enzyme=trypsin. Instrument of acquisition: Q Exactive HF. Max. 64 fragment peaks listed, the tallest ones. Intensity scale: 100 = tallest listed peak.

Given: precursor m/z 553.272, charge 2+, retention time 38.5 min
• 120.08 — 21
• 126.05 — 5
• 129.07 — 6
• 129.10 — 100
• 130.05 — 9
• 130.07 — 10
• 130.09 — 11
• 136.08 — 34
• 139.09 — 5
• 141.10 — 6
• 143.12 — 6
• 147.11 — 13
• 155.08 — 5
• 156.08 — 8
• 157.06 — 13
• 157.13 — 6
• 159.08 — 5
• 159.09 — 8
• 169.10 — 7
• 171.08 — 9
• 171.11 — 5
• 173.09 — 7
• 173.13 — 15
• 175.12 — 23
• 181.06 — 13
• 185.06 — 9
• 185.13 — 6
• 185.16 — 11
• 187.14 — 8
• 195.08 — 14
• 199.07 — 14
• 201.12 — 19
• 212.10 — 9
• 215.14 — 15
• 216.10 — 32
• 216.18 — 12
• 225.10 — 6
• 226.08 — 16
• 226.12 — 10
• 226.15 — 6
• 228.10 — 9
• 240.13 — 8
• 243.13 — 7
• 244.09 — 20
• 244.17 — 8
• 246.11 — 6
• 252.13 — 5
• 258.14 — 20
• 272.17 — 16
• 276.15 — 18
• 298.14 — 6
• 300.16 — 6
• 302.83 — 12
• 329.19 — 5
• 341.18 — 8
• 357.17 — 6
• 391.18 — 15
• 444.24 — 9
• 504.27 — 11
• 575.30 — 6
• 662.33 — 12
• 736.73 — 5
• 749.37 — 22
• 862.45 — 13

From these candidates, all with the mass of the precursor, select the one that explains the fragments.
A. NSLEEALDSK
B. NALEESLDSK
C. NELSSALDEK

Answer: C

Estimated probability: 99%
Fragment ions: 129.10 (y(1)-H2O) | 130.09 (y(1)-NH3) | 147.11 (y(1)) | 216.10 (a(2)) | 226.08 (b(2)-H2O) | 228.10 (internal SSA-H2O) | 244.09 (b(2)) | 246.11 (internal SSA) | 258.14 (y(2)-H2O) | 276.15 (y(2)) | 300.16 (internal ALD) | 357.17 (b(3)) | 391.18 (y(3)) | 504.27 (y(4)) | 575.30 (y(5)) | 662.33 (y(6)) | 749.37 (y(7)) | 862.45 (y(8))